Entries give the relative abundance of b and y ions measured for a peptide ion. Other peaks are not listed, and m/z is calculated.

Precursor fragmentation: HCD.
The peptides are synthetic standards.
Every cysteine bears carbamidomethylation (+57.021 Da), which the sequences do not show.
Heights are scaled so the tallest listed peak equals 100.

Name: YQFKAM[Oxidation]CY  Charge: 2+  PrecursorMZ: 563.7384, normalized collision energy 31
182.081: 100 y1
292.129: 47 b2
342.112: 29 y2
393.186: 5 b6²⁺
473.202: 14 b7²⁺
489.147: 9 y3
560.184: 7 y4
638.330: 8 b5
688.279: 16 y5
785.365: 5 b6
835.348: 68 y6
945.396: 3 b7
963.406: 7 y7

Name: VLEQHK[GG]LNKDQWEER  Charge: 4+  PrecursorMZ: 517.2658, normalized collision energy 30
175.119: 13 y1
213.160: 11 b2
304.162: 5 y2
374.175: 2 y5²⁺
433.204: 9 y3
495.736: 3 y7²⁺
532.934: 12 y11³⁺
552.757: 6 y8²⁺
575.620: 7 y12³⁺
609.299: 18 y9²⁺
618.634: 50 y13³⁺
619.283: 32 y4
656.329: 100 y14³⁺
730.368: 14 y10²⁺
747.342: 10 y5
798.898: 19 y11²⁺
862.369: 13 y6
862.927: 8 y12²⁺

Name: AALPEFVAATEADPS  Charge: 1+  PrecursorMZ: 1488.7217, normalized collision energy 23
629.329: 6 b6
690.294: 3 y7
728.398: 31 b7
761.331: 10 y8
799.435: 33 b8
860.400: 3 y9
870.472: 44 b9
971.520: 26 b10
1007.468: 3 y10
1100.562: 22 b11
1171.599: 33 b12
1233.563: 13 y12
1286.626: 100 b13
1346.647: 3 y13
1383.679: 3 b14

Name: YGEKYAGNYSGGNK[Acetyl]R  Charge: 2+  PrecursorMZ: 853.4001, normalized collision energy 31
175.119: 5 y1
221.092: 10 b2
350.135: 21 b3
478.230: 16 b4
573.310: 14 y5
624.270: 4 b12²⁺
641.293: 36 b5
660.342: 30 y6
678.836: 28 y12²⁺
712.330: 17 b6
743.358: 3 y13²⁺
771.868: 5 y14²⁺
823.406: 27 y7
883.394: 4 b8
937.449: 15 y8
994.470: 81 y9
1065.507: 100 y10
1228.571: 96 y11

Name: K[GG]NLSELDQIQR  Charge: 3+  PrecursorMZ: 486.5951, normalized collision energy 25
175.119: 25 y1
303.178: 53 y2
386.719: 17 y6²⁺
416.262: 55 y3
457.733: 20 b7²⁺
470.272: 18 b3
544.320: 47 y4
551.299: 9 y9²⁺
557.304: 15 b4
608.320: 45 y10²⁺
659.347: 85 y5
686.347: 100 b5
772.431: 43 y6
799.431: 24 b6
901.474: 26 y7
914.458: 12 b7
1042.516: 19 b8

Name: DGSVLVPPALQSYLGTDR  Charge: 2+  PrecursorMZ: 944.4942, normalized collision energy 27
260.088: 2 b3
359.156: 8 b4
472.240: 22 b5
571.309: 9 b6
659.344: 50 y12²⁺
708.878: 2 y13²⁺
1052.537: 1 y9
1220.627: 3 y11
1317.680: 100 y12
1416.748: 7 y13
1529.832: 2 y14

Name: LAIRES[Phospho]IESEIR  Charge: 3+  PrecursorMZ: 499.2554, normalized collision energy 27
175.119: 10 y1
185.128: 24 b2
252.642: 3 y4²⁺
288.203: 19 y2
417.246: 7 y3
504.278: 42 y4
599.777: 7 y9²⁺
633.320: 18 y5
656.319: 86 y10²⁺
691.837: 100 y11²⁺

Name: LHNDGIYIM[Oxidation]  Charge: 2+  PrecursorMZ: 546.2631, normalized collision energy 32
166.053: 100 y1
251.150: 11 b2
279.137: 19 y2
365.193: 4 b3
442.201: 2 y3
480.220: 4 b4
537.242: 13 b5
650.326: 36 b6
813.389: 37 b7
926.473: 8 b8

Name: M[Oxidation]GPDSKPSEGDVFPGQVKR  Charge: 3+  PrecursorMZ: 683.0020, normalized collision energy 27
175.119: 4 y1
205.064: 5 b2
342.711: 44 y6²⁺
402.282: 1 y3
416.245: 18 y7²⁺
417.144: 4 b4
465.780: 4 y8²⁺
504.176: 3 b5
530.341: 3 y4
551.804: 1 y10²⁺
559.227: 32 b11²⁺
587.362: 9 y5
608.761: 20 b12²⁺
632.271: 5 b6
682.295: 4 b13²⁺
684.415: 100 y6
708.367: 14 y13²⁺
772.415: 3 y14²⁺
815.931: 5 y15²⁺
831.484: 22 y7
921.971: 9 y17²⁺
930.552: 4 y8
945.398: 1 b9
950.482: 4 y18²⁺
1102.600: 3 y10
1117.447: 13 b11
1216.515: 13 b12
1363.583: 6 b13
1415.728: 1 y13